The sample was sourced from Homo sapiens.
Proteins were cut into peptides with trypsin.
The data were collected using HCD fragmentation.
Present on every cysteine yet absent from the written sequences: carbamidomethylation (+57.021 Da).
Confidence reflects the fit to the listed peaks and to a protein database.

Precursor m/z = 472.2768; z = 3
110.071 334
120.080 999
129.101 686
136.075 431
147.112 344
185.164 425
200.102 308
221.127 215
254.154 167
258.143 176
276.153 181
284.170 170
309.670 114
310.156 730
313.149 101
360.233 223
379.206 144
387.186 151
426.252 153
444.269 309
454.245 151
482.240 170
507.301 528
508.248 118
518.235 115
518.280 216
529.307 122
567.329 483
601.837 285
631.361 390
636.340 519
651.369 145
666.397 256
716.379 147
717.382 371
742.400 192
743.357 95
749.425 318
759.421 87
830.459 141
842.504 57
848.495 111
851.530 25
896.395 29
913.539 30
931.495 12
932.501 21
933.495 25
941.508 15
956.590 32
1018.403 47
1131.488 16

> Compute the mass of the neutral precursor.
1413.809 Da = 3 × (m/z − 1.00728).

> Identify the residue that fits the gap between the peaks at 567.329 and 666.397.
The distance between the peaks is 99.068, which fits the residue mass of valine (V), 99.068.

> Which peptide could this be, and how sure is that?
LVK(+226.08)VLEFGRK
Chance of being right: 90%

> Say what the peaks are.
120.080 immonium F; 129.101 y1-H2O; 147.112 y1; 185.164 a2; 254.154 y4++; 284.170 b3++; 309.670 y5-H2O++; 360.233 y3; 426.252 internal VK(+226.08)-CO; 454.245 internal VK(+226.08); 507.301 y4; 567.329 b3; 601.837 y8++; 636.340 y5; 651.369 y9++; 666.397 b4; 749.425 y6; 848.495 y7